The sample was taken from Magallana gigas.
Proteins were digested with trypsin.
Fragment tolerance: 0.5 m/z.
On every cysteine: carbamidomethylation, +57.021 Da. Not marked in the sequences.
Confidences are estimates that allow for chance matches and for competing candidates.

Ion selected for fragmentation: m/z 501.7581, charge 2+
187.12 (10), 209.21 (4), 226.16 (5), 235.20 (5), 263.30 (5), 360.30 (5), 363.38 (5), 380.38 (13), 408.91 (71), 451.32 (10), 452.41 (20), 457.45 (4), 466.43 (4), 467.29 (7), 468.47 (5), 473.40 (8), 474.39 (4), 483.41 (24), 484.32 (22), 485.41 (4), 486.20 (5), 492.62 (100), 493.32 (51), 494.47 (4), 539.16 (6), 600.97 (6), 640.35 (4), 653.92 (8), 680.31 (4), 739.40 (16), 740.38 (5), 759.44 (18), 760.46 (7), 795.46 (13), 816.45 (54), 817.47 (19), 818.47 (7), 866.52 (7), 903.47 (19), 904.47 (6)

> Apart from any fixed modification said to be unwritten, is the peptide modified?
Negative.

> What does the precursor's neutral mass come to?
1001.502 Da = 2 × (m/z − 1.00728).

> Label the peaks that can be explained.
492.62 = p-H2O²⁺; 408.91 = y8²⁺; 816.45 = y8; 483.41 = a6; 452.41 = y9²⁺; 903.47 = y9; 817.47 = y8 isotope; 759.44 = y7; 380.38 = y7²⁺; 187.12 = b2; 760.46 = y7 isotope; 904.47 = y9 isotope; 226.16 = b3-H2O; 640.35 = b7

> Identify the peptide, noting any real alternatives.
VSGPGLESEK
Estimated confidence: 99%

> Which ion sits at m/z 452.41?
m/z 452.41 is identified as y9²⁺, representing the last 9 residues (SGPGLESEK), charge 2+.